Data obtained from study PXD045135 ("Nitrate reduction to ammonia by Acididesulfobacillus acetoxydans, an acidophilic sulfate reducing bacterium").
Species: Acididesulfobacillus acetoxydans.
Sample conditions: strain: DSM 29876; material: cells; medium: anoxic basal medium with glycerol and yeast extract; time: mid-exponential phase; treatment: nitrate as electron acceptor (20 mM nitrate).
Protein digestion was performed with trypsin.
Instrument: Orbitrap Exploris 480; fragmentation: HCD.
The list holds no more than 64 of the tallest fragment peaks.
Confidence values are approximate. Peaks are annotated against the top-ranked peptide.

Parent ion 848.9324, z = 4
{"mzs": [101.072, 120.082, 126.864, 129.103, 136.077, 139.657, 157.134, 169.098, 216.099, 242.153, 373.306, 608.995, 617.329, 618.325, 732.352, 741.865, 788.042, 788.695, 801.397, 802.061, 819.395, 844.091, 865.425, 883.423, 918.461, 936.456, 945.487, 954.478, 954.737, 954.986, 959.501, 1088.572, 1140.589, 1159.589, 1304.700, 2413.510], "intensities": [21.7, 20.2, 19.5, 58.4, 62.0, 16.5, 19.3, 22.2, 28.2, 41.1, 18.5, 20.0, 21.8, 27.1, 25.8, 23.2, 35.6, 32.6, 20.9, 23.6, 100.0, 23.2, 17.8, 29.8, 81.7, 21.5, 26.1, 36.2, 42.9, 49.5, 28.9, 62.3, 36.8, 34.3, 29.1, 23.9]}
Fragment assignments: {"617.329": "y5", "732.352": "y6", "819.395": "y7", "918.461": "y8", "1088.572": "y10", "1159.589": "y11", "242.153": "b3", "101.072": "a2", "136.077": "Y immonium"}
Likeliest peptide: GALDTEATGINEEMKIAAAYAIAGLVSDAELER (prob. 0.60) / none of these (prob. 0.40)
Measured neutral mass: 3391.700 Da